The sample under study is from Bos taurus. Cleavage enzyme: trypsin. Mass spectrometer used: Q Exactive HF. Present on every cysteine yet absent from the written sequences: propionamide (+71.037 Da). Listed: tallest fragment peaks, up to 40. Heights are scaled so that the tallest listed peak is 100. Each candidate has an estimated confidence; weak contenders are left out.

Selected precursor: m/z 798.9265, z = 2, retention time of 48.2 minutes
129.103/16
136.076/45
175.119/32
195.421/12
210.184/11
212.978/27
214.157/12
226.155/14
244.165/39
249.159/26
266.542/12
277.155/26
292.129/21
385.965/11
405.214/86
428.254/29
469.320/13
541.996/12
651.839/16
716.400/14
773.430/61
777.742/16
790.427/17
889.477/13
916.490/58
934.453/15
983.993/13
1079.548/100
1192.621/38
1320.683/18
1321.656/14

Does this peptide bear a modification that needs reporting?
Yes, the peptide is modified: methylation on E6.

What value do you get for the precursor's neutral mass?
Evaluating 2 × (m/z − 1.00728) gives 1595.838 Da.

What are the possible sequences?
IYQIYE(+14.02)GTAQIQR
Conf.: probable

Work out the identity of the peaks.
y1 +R (175.12) | y6 (716.40) | y7 +G (773.43) | y8 +E(+14.02) (916.49) | y9 +Y (1079.55) | y10 +I (1192.62) | y11 +Q (1320.68) | b2 +IY (277.16) | b3 +Q (405.21) | y11-18^2 (651.84) | a2 (249.16) | int(YQ) (292.13) | Y immonium (136.08)

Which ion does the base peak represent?
m/z 1079.548 = y9; the last 9 residues (YEGTAQIQR), charge 1+.

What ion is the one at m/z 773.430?
At m/z 773.430: y7, corresponding to the last 7 residues (GTAQIQR), charge 1+.

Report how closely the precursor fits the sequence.
The theoretical m/z is 798.9227, which gives an error of +4.8 ppm.

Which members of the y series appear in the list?
y1, y6, y7, y8, y9, y10 and y11.